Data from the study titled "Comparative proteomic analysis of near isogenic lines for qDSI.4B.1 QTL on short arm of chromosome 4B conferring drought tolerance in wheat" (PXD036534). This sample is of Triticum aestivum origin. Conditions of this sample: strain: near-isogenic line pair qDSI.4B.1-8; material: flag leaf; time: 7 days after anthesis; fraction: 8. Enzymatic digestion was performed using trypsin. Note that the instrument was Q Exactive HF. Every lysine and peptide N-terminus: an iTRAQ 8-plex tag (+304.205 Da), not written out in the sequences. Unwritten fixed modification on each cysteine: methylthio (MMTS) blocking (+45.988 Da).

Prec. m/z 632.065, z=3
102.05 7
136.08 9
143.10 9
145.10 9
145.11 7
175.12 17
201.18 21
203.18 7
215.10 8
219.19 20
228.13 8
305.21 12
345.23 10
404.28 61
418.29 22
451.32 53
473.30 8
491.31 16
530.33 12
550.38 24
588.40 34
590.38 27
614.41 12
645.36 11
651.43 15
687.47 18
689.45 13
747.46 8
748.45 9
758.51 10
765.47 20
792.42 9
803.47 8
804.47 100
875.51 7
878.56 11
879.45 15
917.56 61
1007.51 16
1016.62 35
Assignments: int(VD) (215.10); int(IN) (228.13); tag ion (305.21); b1 (404.28); y1 (451.32); b2-H2O (473.30); b2 (491.31); y2 (550.38); b3 (590.38); y3 (651.43); b4 (689.45); y4-H2O (747.46); y4-NH3 (748.45); y4 (765.47); b5 (804.47); y5 (878.56); b6 (917.56); b7 (1016.62)
Suggested sequence: VSVVDLVINTVK
Reliability: 99%
Modifications: only the fixed ones
Molecular formula: C72[13C]14H152N20[15N]2O24
Calculated mass: 1893.1760 Da
Intensity explained: 63%
Bond coverage: 11 of 11
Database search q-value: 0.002
Neutral mass: 1893.173 Da
Cleavage: one end was not made by the enzyme